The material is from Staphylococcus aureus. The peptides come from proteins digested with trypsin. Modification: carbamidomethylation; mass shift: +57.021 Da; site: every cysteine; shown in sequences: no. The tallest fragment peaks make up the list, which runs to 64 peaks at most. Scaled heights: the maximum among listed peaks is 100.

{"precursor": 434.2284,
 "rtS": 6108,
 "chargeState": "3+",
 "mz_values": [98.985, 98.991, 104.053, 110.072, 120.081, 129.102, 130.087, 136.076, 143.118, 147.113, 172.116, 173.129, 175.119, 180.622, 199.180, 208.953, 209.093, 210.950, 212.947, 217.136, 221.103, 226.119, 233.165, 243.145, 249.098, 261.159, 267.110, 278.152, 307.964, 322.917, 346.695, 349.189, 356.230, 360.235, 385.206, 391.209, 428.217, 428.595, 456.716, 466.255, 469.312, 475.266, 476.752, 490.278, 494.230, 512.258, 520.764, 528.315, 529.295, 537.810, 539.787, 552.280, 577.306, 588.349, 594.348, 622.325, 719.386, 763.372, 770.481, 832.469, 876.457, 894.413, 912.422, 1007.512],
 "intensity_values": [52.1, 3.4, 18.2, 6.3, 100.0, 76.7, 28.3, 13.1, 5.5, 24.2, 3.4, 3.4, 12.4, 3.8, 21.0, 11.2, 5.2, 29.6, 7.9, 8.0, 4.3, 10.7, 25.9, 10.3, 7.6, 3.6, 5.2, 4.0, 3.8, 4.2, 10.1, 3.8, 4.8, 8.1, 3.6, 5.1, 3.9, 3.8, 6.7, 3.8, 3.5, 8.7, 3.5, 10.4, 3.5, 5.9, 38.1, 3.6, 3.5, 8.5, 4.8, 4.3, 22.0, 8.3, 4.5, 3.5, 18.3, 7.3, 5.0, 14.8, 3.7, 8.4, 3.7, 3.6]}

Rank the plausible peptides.
1) FLKDRYEAMK (99%)

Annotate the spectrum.
104.053 M immonium; 120.081 F immonium; 129.102 y1-18; 130.087 y1-17; 136.076 Y immonium; 147.113 y1; 233.165 a2; 243.145 b2-18; 261.159 b2; 278.152 y2; 349.189 y3; 385.206 y9^3+; 456.716 y7^2+; 476.752 b7^2+; 520.764 y8^2+; 577.306 y9^2+; 894.413 y7-18; 912.422 y7